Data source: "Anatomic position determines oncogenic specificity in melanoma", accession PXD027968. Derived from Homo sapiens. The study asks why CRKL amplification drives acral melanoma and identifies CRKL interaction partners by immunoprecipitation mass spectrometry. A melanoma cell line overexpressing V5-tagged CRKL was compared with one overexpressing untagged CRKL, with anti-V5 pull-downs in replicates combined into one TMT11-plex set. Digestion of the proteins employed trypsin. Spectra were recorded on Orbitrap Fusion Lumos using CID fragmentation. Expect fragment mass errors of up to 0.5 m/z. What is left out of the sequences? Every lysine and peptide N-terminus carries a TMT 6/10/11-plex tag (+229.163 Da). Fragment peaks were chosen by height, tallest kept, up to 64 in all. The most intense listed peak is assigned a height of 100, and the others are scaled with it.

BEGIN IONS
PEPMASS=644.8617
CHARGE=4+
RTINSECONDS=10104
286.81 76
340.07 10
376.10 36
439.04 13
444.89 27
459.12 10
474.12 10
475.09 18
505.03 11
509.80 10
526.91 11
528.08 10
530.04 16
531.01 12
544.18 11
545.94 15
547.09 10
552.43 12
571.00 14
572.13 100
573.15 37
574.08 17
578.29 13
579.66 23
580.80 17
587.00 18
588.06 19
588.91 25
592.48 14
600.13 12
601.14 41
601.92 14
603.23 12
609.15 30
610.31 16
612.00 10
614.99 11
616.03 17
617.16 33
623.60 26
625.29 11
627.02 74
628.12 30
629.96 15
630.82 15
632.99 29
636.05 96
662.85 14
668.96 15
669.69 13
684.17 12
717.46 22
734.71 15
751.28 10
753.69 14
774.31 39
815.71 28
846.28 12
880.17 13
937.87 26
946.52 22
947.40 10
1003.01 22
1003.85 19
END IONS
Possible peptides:
* LFLNETQTQEITEDIPVK - probable, 90%
PTMs: only the fixed ones; Molecular formula: C110[13C]8H192N24[15N]2O37; Monoisotopic mass: 2575.4151 Da; Mass error: +1.0 ppm; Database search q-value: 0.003; Order not shown by the fragments: L1-L3, N4-E5, T6-Q7, T8-I11, T12-D14
Fragment assignments: y3^2 (286.81) | y1 (376.10) | y2 (475.09) | y3 (572.13) | y3 isotope (573.15) | b3 (603.23) | b10^2 or b4 (717.46) | y11^2 (751.28) | b11^2 (774.31) | b5 (846.28) | b14^2 (946.52) | b15^2 (1003.01)